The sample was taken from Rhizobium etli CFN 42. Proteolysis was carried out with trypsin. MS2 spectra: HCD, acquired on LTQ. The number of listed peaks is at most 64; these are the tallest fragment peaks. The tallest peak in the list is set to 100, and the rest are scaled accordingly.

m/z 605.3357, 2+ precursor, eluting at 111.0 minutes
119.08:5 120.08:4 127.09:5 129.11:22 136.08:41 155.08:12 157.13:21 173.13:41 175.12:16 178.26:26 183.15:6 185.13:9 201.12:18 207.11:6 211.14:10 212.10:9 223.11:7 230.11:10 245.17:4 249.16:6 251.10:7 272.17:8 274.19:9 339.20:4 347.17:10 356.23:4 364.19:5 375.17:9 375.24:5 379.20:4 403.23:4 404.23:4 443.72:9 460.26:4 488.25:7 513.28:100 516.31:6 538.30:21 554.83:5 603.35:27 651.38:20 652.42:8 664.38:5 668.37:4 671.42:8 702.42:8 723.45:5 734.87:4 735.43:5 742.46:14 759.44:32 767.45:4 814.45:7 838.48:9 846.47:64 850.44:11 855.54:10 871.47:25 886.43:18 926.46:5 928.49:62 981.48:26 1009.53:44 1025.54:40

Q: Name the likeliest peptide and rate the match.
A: ALPGGYLYVTR
Est. probability: 99%
Other candidates: none found

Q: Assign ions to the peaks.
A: immonium Y at 136.08, a2 at 157.13, y1 at 175.12, b2 at 185.13, internal PGG at 212.10, b4 at 339.20, internal YVT at 364.19, internal PGGY at 375.17, y3 at 375.24, internal PGGYL at 488.25, y9(2+) at 513.28, y4 at 538.30, y5 at 651.38, y6 at 814.45, y7 at 871.47, y8 at 928.49, y9 at 1025.54

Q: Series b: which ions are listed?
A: b2 and b4.